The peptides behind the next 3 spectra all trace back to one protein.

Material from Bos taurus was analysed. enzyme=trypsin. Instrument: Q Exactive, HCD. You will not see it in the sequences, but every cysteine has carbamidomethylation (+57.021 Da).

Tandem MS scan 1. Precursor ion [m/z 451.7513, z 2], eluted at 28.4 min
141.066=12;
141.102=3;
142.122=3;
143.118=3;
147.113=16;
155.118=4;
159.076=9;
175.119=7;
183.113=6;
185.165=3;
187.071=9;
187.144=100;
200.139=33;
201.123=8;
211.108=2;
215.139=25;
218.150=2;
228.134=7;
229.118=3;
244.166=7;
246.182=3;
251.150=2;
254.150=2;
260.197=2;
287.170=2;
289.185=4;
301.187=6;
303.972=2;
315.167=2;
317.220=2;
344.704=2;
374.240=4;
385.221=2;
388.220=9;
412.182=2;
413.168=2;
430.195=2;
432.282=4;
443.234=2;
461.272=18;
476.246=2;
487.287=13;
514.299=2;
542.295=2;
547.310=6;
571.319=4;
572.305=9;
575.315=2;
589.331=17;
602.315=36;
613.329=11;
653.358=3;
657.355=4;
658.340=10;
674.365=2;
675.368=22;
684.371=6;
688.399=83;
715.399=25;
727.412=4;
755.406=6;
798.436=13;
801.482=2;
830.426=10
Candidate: NIQDSVVK
Posterior probability: 0.98
Alternatives: none
Fragment annotation:
200.14,a2
675.37,y6
147.11,y1
658.34,y6-17
228.13,b2
547.31,y5
432.28,y4
657.36,y6-18
246.18,y2
443.23,prec-17^2+
211.11,b2-17

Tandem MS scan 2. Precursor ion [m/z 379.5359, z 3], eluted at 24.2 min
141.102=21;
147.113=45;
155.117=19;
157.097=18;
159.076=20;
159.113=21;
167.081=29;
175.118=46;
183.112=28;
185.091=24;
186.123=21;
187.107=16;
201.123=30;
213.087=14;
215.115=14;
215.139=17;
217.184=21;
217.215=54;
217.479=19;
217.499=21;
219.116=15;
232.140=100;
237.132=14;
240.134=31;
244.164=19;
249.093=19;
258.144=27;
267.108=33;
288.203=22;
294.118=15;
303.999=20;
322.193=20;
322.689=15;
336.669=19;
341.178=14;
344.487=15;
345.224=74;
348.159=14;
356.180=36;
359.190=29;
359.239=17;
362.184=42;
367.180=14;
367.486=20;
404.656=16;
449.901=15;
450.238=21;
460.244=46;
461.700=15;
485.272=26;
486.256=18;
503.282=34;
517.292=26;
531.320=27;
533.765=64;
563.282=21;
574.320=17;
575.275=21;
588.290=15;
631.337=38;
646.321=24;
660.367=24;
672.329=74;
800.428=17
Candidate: KETFGAEQVK
Posterior probability: 0.99
Alternatives: none
Fragment annotation:
147.11,y1
631.34,y6
503.28,y4
240.13,b2-18
359.19,b3
258.14,b2
485.27,y4-18
563.28,b5
486.26,y4-17
574.32,y5
341.18,b3-18

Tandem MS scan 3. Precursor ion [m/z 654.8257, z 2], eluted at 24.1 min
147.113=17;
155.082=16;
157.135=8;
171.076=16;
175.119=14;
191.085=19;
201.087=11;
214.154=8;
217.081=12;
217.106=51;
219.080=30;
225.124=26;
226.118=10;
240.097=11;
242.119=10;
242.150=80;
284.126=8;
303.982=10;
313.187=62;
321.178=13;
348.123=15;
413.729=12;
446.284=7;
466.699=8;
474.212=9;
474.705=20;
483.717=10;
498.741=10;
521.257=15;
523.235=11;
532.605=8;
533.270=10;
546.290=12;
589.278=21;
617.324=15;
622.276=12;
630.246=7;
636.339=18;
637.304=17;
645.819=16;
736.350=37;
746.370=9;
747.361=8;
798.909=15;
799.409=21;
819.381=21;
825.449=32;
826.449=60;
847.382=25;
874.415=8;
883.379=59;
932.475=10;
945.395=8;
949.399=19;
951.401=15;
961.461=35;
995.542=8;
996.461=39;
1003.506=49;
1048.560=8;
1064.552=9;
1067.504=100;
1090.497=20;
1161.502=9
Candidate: IQAIM[Oxidation]SQAESSK
Posterior probability: 0.99
Alternatives: none
Fragment annotation:
1067.50,y10
242.15,b2
313.19,b3
883.38,y8
1003.51,y10-64
996.46,y9
736.35,y7
225.12,b2-17
819.38,y8-64
589.28,y11-18^2+
147.11,y1
645.82,prec-18^2+
521.26,y5
321.18,y3
498.74,y9^2+
932.48,y9-64
214.15,a2
Likely also present: M[Oxidation]AESQEAELER (2+), giving y1 175.12, b2 219.08, b3 348.12, y4 546.29, y5 617.32, y6 746.37, y8 961.46, y9 1090.50

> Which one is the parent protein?
Nesprin-2 (SYNE2, F1MF78).